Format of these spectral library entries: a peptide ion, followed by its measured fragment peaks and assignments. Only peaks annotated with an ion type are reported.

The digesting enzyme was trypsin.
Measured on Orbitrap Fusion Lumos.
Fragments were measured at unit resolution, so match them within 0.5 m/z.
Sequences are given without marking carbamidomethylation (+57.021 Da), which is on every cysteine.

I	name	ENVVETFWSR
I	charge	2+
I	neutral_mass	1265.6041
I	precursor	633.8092
175.2:2%[y1+]  226.2:8%[b2-H2O+]  244.1:18%[b2+]  262.1:4%[y2+]  325.2:14%[b3-H2O+]  343.2:12%[b3+]  424.2:5%[b4-H2O+]  431.2:2%[y3-NH3+]
442.2:2%[b4+]  448.3:9%[y3+]  595.4:14%[y4+]  696.4:44%[y5+]  807.4:12%[y6-H2O+]  825.4:100%[y6+]  906.5:4%[y7-H2O+]  924.5:99%[y7+]
1023.6:28%[y8+]
Reliability: 0.99

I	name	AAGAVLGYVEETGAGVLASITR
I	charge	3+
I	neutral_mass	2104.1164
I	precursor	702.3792
200.2:5%[b3+]  243.1:4%[a4+]  271.1:12%[b4+]  276.3:3%[y2+]  342.2:7%[a5+]  370.2:16%[b5+]  389.3:7%[y3+]  455.3:5%[a6+]
476.3:33%[y4+]  483.2:14%[b6+]  529.3:5%[y5-H2O+]  540.4:6%[b7+]  547.3:61%[y5+]  572.5:6%[b12-H2O++]  600.9:12%[b13-H2O++]  645.4:7%[b14++]
660.4:100%[y6+]  759.5:16%[y7+]  802.5:15%[b9+]  816.5:68%[y8+]  887.7:17%[y9+]  931.5:12%[b10+]  944.6:40%[y10+]  1027.6:4%[y11-H2O+]
1045.7:21%[y11+]  1060.6:11%[b11+]  1156.7:5%[y12-H2O+]  1161.7:5%[b12+]  1174.7:13%[y12+]  1200.6:9%[b13-H2O+]  1218.7:9%[b13+]  1285.7:7%[y13-H2O+]
1289.8:3%[b14+]  1303.7:15%[y13+]  1328.7:8%[b15-H2O+]  1346.7:29%[b15+]  1402.9:5%[y14+]  1445.8:7%[b16+]
Reliability: 0.99

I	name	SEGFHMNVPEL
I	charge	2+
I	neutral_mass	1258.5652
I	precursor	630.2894
199.1:6%[b2-H2O+]  243.3:3%[y2-H2O+]  261.2:2%[y2+]  340.3:5%[y3-H2O+]  358.2:37%[y3+]  457.2:3%[y4+]  530.3:6%[a5+]  558.3:7%[b5+]
689.3:7%[b6+]  775.4:4%[a7+]  803.4:37%[b7+]  874.4:25%[a8+]  884.4:13%[b8-H2O+]  902.5:100%[b8+]  981.5:2%[b9-H2O+]  986.6:5%[y8+]
999.5:4%[b9+]  1128.6:12%[b10+]
Reliability: 0.99

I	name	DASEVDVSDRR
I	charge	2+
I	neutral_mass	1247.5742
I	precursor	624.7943
175.1:6%[y1+]  256.1:4%[b3-H2O+]  274.1:6%[b3+]  316.8:36%[y5++]  331.3:37%[y2+]  385.2:10%[b4-H2O+]  403.1:10%[b4+]  423.9:17%[y7++]
474.2:6%[a5+]  488.4:8%[y8++]  502.3:10%[b5+]  515.4:4%[y4-H2O+]  516.3:12%[y4-NH3+]  531.8:15%[y9++]  567.5:100%[y10++]  599.3:6%[b6-H2O+]
615.7:34%[precursor-H2O++]  632.3:18%[y5+]  698.4:8%[b7-H2O+]  716.4:9%[b7+]  729.5:5%[y6-H2O+]  730.4:19%[y6-NH3+]  747.4:9%[y6+]  829.5:13%[y7-NH3+]
846.5:8%[y7+]  918.4:8%[b9+]  975.5:4%[y8+]  1074.6:12%[b10+]
Reliability: 0.99

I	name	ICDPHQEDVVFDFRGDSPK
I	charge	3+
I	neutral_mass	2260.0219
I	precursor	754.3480
244.2:9%[y2+]  331.3:12%[y3+]  361.3:11%[a3+]  389.3:13%[b3+]  403.9:32%[y7++]  593.0:18%[y15+++]  625.3:64%[y16+++]  634.1:9%[y11++]
717.0:35%[y18+++]  723.5:8%[a6+]  748.7:10%[precursor-H2O+++]  806.5:43%[y7+]  810.9:16%[y14-H2O++]  820.1:26%[y14++]  888.7:33%[y15++]  921.5:48%[y8+]
937.2:100%[y16++]  966.1:16%[b16++]  985.8:8%[y17-H2O++]  994.4:27%[y17++]  1000.7:9%[b17-H2O++]  1009.7:16%[b17++]  1068.5:40%[y9+]  1074.8:18%[y18++]
1094.5:13%[b9+]  1167.7:16%[y10+]  1193.6:9%[b10+]  1381.7:10%[y12+]  1455.7:13%[b12+]  1510.8:13%[y13+]  1638.9:10%[y14+]
Reliability: 0.99

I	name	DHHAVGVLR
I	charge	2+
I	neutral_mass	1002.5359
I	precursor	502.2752
175.2:6%[y1+]  225.1:5%[a2+]  253.1:32%[b2+]  372.2:15%[b3-H2O+]  376.4:52%[y7++]  387.3:3%[y3+]  390.2:12%[b3+]  461.3:7%[b4+]
493.3:39%[precursor-H2O++]  543.4:27%[y5+]  560.3:4%[b5+]  596.5:2%[y6-H2O+]  614.4:76%[y6+]  716.5:5%[b7+]  751.5:100%[y7+]
Reliability: 0.99